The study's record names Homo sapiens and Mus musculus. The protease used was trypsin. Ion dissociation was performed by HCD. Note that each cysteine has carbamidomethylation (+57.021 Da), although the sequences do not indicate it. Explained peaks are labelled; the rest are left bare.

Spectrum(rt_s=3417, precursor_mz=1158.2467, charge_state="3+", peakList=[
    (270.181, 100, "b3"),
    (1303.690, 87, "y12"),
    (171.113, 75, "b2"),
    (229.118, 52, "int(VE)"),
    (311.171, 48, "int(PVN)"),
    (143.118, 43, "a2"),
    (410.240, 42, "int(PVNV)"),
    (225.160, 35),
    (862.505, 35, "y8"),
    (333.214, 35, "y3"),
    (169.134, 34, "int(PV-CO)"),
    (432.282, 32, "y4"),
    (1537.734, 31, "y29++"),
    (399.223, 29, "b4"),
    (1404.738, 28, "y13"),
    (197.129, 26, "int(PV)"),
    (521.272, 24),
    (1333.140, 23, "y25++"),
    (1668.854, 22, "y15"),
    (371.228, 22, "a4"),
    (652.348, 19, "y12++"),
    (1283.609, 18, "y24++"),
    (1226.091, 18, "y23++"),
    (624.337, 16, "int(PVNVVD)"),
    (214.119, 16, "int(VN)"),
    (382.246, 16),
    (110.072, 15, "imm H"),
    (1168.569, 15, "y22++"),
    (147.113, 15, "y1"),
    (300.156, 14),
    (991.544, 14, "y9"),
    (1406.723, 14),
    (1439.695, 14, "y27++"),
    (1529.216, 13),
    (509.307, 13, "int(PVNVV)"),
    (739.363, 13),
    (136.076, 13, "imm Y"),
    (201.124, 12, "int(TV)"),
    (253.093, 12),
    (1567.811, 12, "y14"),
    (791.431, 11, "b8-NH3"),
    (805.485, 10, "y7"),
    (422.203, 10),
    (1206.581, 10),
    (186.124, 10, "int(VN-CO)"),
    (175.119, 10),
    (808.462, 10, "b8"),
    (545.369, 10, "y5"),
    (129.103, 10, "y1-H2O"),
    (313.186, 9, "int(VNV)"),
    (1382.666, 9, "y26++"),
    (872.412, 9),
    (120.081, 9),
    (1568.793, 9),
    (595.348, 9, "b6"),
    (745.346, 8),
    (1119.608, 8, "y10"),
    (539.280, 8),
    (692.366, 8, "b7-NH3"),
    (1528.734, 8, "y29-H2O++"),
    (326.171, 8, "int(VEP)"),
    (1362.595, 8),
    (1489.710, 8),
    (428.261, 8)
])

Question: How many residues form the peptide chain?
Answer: Residue count: 33.

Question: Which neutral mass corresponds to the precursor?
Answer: Subtract 1.00728 from the m/z and multiply the result by 3: 3471.718 Da.

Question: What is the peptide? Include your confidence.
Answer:
1. GLVEPVNVVDN[+0.9840]GDGTHTVTYTPSQEGPYIVSVK (98%)

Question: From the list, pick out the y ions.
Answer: y1, y3, y4, y5, y7, y8, y9, y10, y12, y13, y14, y15, y22, y23, y24, y25, y26, y27 and y29.

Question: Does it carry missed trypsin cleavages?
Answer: Missed cleavages: none.